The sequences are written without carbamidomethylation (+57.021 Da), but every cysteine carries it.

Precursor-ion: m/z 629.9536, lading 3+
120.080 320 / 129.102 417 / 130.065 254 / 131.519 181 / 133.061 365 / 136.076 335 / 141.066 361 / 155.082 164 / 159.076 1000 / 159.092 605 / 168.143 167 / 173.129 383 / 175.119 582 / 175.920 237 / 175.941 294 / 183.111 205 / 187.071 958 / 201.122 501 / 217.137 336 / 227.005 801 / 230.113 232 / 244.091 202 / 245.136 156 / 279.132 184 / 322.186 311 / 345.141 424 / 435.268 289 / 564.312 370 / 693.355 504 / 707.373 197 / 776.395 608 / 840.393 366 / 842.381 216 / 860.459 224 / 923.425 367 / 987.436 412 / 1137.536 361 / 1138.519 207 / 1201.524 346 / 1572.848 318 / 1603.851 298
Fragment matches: {"120.080": "immonium F", "159.076": "a(2)", "175.119": "y(1)", "187.071": "b(2)", "322.186": "y(2)", "345.141": "int TQD", "435.268": "y(3)", "564.312": "y(4)", "693.355": "y(5)", "776.395": "y(6)-64", "840.393": "y(6)", "842.381": "y(14)-18(2+)", "923.425": "y(7)-64", "987.436": "y(7)", "1201.524": "y(9)"}
Matches:
#1 GEISATQDVM[Oxidation]M[Oxidation]EEIFR: high
Calculated mass: 1886.8390 Da; Share of listed intensity explained: 47%; Cleavages seen: 9 of 15; Protein match: Bleomycin hydrolase (BLMH, Q13867); Species: Homo sapiens; Precursor neutral mass: 1886.839 Da

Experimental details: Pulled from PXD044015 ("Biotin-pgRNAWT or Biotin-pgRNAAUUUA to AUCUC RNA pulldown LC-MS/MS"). The sample was obtained from Homo sapiens. The study looked for host proteins that bind hepatitis B virus pregenomic RNA (pgRNA) and control its nuclear export. Sample conditions: material: cell lysate; extract: RNA pulldown eluate (biotinylated pgRNA bait). Protein digestion was performed with trypsin. The peptide ions were fragmented by HCD; the mass spectrometer was Orbitrap Exploris 480.